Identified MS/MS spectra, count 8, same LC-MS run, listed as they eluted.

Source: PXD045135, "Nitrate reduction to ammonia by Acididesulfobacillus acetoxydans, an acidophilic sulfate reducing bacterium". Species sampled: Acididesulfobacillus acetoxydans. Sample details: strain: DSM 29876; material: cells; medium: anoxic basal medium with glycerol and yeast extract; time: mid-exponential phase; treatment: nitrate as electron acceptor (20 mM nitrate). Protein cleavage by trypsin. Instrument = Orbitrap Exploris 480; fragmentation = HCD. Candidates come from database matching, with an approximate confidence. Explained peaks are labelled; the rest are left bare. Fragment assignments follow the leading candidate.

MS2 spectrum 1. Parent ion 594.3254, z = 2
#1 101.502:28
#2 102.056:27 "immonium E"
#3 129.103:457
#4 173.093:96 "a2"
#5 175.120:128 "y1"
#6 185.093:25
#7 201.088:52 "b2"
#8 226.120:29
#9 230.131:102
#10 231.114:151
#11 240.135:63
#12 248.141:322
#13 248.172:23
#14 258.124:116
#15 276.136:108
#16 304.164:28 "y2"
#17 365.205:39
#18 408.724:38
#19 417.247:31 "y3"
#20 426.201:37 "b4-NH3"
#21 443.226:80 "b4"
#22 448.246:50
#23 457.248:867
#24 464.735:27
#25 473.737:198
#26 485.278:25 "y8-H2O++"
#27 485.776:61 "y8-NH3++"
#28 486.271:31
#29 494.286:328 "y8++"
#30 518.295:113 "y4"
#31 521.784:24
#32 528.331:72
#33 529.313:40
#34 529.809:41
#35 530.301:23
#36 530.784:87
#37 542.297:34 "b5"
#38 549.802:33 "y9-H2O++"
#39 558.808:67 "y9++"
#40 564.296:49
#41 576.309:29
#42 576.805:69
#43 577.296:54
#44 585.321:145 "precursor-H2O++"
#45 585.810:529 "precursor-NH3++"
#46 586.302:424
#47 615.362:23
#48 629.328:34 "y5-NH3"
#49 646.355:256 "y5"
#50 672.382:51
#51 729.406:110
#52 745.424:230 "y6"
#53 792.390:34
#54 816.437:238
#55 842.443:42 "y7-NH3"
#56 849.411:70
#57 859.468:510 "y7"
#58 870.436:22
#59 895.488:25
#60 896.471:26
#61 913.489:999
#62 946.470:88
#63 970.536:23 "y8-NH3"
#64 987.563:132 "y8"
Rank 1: AEKNVQTLER - 0.99
Elemental formula: C49H86N16O18
Bond coverage: 9 of 9
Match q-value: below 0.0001
Stretches of unproven order: none
Looks chimeric with: QFPSGGSPQKR (2+, m/z 594.81): b2 at 276.136; y4 at 528.331; y5 at 615.362; y6 at 672.382; y7 at 729.406; y8 at 816.437; y9 at 913.489

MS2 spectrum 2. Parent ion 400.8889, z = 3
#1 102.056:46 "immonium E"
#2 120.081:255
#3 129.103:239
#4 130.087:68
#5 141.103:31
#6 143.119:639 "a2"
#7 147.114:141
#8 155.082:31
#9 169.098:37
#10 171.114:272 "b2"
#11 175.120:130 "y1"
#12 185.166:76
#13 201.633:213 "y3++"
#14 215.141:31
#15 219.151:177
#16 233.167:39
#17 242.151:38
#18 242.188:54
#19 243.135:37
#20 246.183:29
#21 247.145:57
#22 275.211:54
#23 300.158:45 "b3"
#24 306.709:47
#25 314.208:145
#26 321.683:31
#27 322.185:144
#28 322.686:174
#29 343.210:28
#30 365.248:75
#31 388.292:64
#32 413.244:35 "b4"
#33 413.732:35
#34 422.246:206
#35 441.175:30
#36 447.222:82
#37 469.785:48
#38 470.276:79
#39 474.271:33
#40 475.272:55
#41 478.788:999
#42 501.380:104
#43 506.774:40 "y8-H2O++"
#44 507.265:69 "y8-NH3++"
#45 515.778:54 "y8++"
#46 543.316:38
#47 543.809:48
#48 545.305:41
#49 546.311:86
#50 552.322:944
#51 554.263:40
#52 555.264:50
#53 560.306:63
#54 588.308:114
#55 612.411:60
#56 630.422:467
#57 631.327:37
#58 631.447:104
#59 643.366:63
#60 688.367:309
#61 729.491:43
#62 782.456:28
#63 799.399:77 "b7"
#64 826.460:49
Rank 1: GLEIDRDARR - 0.95
Elemental formula: C48H85N19O17
Bond coverage: 5 of 9
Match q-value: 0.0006
Stretches of unproven order: G1-L2, D5-D7, A8-R9
Looks chimeric with: LGALANDK (2+, m/z 401.23): y1 at 147.114; b3 at 242.151; y4 at 447.222; y5 at 560.306; y7 at 688.367

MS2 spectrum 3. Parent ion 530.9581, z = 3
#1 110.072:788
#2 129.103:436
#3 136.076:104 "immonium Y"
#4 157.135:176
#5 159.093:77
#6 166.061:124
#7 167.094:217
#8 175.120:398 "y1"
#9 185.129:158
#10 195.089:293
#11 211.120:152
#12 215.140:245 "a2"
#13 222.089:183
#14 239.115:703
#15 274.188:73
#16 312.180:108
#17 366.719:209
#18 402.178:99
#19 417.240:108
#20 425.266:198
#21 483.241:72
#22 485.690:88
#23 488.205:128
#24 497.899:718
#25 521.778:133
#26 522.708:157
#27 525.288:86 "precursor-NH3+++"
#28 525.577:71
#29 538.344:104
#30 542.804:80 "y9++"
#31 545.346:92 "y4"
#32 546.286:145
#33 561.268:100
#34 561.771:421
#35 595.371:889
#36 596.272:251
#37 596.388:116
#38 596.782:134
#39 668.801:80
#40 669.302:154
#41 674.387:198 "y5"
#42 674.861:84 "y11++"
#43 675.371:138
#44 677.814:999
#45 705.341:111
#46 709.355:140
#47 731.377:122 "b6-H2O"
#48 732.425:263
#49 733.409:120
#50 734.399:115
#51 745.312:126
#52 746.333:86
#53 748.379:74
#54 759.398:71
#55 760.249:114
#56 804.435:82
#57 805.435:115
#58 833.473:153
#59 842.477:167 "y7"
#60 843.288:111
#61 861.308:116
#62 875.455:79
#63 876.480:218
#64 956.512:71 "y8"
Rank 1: EITYKNPAELEKR - 0.90
Elemental formula: C70H115N19O23
Bond coverage: 7 of 12
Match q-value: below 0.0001
Stretches of unproven order: E1-I2, T3-Y4, P7-A8, L10-K12

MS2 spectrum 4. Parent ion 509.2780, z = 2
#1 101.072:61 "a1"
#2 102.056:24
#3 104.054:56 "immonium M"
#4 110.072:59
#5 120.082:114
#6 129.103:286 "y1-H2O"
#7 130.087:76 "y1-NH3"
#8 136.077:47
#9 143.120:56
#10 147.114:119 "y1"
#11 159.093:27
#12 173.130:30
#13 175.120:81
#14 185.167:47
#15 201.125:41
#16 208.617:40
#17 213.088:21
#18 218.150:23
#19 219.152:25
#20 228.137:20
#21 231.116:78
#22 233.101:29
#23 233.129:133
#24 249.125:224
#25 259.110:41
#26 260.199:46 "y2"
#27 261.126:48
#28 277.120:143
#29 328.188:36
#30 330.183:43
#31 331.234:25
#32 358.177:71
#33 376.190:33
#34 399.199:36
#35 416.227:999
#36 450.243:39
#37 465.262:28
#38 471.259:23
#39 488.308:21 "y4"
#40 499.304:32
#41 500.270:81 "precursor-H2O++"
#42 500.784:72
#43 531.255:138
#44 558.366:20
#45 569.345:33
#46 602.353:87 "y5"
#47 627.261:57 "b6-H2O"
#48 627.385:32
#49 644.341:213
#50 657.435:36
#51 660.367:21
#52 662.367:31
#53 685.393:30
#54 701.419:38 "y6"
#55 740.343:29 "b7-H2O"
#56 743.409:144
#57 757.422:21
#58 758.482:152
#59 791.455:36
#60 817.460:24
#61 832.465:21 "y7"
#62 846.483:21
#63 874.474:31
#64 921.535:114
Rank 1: QGMVNDILK - 0.90
Elemental formula: C43H76N12O14S
Bond coverage: 6 of 8
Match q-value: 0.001
Stretches of unproven order: Q1-G2, D6-I7
Looks chimeric with: EFVLDPGSR (2+, m/z 510.26): y1 at 175.120; b2 at 277.120; b3 at 376.190; y4 at 416.227; y5 at 531.255; y6 at 644.341; y7 at 743.409

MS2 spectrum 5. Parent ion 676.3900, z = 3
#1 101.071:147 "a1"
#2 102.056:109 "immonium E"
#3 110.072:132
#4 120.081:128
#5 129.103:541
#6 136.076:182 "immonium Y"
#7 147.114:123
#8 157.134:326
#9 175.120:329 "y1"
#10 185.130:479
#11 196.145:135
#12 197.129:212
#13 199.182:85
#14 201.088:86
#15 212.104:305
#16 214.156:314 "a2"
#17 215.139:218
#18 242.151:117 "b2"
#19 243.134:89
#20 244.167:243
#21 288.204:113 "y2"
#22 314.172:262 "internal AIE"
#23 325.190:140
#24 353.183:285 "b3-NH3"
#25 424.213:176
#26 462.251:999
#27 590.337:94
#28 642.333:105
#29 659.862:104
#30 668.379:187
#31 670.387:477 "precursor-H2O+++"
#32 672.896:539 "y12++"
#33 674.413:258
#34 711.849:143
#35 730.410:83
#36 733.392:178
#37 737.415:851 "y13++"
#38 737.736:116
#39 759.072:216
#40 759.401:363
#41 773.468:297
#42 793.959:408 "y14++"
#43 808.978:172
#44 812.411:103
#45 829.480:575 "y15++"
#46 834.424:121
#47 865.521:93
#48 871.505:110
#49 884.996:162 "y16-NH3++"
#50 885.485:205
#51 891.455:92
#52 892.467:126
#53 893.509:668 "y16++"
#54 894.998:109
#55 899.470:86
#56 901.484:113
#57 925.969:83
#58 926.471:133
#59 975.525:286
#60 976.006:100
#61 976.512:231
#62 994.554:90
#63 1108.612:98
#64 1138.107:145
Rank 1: QIQAIEGANVYSLRPVIR - 0.90
Elemental formula: C90H151N27O26
Bond coverage: 7 of 17
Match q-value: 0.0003
Stretches of unproven order: Q1-I2, G7-V16

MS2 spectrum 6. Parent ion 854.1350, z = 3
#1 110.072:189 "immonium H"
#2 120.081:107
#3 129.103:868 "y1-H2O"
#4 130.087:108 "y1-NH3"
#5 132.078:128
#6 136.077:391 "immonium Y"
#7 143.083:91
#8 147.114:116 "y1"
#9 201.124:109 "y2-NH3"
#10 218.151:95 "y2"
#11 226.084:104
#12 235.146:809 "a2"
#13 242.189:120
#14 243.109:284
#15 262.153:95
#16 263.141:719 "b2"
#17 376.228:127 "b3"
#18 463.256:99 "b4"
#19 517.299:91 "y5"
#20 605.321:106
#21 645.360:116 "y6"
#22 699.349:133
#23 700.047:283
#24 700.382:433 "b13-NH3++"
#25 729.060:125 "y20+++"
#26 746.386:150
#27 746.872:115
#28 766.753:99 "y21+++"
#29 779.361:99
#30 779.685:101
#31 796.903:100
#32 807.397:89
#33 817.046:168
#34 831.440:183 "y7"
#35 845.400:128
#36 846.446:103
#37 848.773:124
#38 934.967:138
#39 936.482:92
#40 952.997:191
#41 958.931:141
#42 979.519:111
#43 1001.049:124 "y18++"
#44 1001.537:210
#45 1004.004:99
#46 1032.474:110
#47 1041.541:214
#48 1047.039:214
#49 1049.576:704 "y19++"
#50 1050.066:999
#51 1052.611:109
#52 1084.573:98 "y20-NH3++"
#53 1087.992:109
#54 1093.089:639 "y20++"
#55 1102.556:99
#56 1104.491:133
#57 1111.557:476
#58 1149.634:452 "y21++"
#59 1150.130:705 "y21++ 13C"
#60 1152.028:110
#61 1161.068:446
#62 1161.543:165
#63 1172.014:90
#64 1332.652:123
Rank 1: YVISPPLRPAGHQEALWQGLEAK - 0.90
Elemental formula: C118H182N32O32
Bond coverage: 9 of 22
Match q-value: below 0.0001
Stretches of unproven order: Y1-V2, P6-L16, G19-E21

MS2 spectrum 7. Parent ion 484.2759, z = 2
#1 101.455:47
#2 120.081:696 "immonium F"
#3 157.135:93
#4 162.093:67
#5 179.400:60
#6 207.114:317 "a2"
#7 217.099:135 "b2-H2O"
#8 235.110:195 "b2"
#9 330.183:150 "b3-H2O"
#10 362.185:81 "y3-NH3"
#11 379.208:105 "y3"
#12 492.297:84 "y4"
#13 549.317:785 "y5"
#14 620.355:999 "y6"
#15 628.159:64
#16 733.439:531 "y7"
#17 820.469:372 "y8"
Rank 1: FSLAGIFGR - 0.99
Elemental formula: C46H70N12O11
Bond coverage: 6 of 8
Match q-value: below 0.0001
Stretches of unproven order: F7-R9

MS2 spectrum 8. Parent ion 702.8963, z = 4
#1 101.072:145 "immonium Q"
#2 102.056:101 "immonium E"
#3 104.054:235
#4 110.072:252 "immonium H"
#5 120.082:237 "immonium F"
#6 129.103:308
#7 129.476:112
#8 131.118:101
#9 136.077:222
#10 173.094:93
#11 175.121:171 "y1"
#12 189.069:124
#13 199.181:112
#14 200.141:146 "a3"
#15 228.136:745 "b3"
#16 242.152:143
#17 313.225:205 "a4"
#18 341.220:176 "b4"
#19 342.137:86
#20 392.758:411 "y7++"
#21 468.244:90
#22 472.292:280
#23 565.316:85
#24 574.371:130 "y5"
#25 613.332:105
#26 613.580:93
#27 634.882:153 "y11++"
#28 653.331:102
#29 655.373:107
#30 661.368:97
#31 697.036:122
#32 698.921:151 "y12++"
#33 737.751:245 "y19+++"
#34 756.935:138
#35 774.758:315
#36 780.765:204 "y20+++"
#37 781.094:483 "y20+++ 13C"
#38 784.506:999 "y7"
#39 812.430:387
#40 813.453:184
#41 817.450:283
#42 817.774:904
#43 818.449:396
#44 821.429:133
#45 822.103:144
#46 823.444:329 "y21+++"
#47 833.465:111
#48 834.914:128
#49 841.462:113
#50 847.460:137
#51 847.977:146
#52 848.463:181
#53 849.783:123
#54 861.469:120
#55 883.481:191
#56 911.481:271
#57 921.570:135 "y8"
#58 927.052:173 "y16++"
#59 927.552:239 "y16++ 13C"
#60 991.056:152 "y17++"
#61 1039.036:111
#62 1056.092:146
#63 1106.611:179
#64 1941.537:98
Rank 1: GGLLQETEQDLLDKFSLHPLATKVR - 0.90
Elemental formula: C125H206N34O39
Bond coverage: 12 of 24
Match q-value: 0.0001
Stretches of unproven order: G1-L3, T7-E8, D10-D13, F15-L17, P19-L20, A21-V24